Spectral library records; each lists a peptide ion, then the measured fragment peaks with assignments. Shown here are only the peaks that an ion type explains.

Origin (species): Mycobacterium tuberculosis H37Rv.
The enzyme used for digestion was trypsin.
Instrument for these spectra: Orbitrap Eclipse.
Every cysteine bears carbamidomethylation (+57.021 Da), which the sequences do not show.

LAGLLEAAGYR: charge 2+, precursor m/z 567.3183
129.07	51	int. AG
157.13	300	a2
175.12	169	y1
185.13	220	b2
214.16	75	a3
242.15	578	b3
284.20	59	int. GLL
327.24	290	a4
355.23	161	b4
395.20	104	y3
466.24	127	y4
537.28	380	y5
648.31	49	y6-H2O
666.32	752	y6
761.39	48	y7-H2O
779.41	999	y7
892.49	133	y8
949.51	945	y9
1020.55	315	y10
Chance of being right: 99%

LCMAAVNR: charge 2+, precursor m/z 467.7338
157.11	68	y1-H2O
158.09	84	y1-NH3
175.12	318	y1
246.13	72	a2
272.14	75	y2-NH3
274.12	309	b2
459.27	193	y4
530.31	526	y5
661.35	999	y6
821.38	197	y7
Chance of being right: 99%

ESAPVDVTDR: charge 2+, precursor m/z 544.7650
141.10	32	int. AP-CO
158.09	32	y1-NH3
169.10	29	int. AP
169.13	363	int. PV-CO
175.12	266	y1
189.09	56	a2
197.13	136	int. PV
199.07	202	b2-H2O
217.08	50	b2
270.11	71	b3-H2O
290.14	31	y2
312.16	198	int. PVD
367.16	47	b4-H2O
374.17	28	y3-NH3
391.20	147	y3
401.21	722	y7++
411.23	31	int. PVDV
436.73	51	y8++
490.26	354	y4
605.29	999	y5
704.36	455	y6
801.41	978	y7
872.45	120	y8
959.47	31	y9
Chance of being right: 99%